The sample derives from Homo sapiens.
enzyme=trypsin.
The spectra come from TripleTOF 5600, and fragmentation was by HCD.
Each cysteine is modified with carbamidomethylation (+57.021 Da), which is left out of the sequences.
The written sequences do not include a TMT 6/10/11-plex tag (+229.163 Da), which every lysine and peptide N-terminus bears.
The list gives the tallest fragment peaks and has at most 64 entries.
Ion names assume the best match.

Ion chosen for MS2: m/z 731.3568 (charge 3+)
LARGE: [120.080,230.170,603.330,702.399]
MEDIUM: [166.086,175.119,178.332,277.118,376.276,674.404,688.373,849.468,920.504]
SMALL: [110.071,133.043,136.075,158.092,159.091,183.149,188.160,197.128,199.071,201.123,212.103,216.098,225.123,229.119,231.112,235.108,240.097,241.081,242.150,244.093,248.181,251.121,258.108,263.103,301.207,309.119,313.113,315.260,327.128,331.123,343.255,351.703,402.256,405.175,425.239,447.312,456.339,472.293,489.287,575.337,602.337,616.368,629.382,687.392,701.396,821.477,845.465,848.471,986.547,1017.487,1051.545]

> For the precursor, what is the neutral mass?
2191.049 Da. Working: subtract the proton mass 1.00728 from the m/z, then multiply by 3.

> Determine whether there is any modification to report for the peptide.
No reportable modification.

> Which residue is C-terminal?
F (phenylalanine).

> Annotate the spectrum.
166.09	y1
301.21	b1
402.26	b2
489.29	b3
603.33	b4
702.40	b5
849.47	b6
920.50	b7
1051.55	b8
277.12	y2-18
405.18	y3-18
575.34	a4
674.40	a5
821.48	a6
216.10	QS internal
235.11	FD-28 internal
240.10	QE-18 internal
242.15	QI internal
244.09	DQ internal
258.11	QE internal
263.10	FD internal
313.11	DQS-18 internal
331.12	DQS internal
120.08	Imm-F
230.17	cleaved tag

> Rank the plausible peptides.
- ATSNVFAMFDQSQIQEF (prob. 0.99)

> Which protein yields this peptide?
Myosin regulatory light polypeptide 9 (MYL9, P24844), residues 18 to 34; the same sequence is also encoded elsewhere (other genes: 2).

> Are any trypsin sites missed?
Missed sites: 0.